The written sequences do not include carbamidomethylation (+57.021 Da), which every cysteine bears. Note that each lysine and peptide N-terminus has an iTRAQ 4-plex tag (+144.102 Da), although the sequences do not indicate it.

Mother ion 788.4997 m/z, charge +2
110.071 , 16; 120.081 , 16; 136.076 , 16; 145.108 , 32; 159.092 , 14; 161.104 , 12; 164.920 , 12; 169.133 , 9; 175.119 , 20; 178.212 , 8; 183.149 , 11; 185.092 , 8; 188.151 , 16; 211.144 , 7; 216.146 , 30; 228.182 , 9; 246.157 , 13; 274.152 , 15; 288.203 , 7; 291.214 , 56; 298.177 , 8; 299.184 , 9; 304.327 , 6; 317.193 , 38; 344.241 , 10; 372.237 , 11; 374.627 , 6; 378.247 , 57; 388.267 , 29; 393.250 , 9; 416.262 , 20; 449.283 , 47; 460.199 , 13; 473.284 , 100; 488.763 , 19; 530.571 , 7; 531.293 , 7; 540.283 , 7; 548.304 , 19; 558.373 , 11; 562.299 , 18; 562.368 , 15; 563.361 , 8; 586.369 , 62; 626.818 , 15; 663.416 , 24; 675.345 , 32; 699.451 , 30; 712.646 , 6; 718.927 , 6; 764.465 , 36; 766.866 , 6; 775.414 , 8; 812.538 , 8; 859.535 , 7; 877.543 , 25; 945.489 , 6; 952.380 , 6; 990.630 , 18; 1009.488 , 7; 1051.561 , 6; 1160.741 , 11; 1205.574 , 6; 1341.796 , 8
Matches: {"ATVGILITTIASK": "99%"}
Mods: only the fixed ones
Matched intensity: 60%
Bond coverage: 12 of 12
Precursor neutral mass: 1574.985 Da
Assignments: 145.108: tag ion | 188.151: a1 | 216.146: b1 | 291.214: y1 | 299.184: b2-H2O | 317.193: b2 | 378.247: y2 | 388.267: a3 | 416.262: b3 | 449.283: y3 | 473.284: b4 | 558.373: a5 | 562.368: y4 | 586.369: b5 | 663.416: y5 | 699.451: b6 | 764.465: y6 | 812.538: b7 | 859.535: y7-H2O | 877.543: y7 | 990.630: y8 | 1160.741: y10

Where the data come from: Derived from Mus musculus. Conditions of this sample: material: sperm; itraq mix: Cmtm4 knockout and wild type. Protease: trypsin. The experiment used Q Exactive as its mass spectrometer.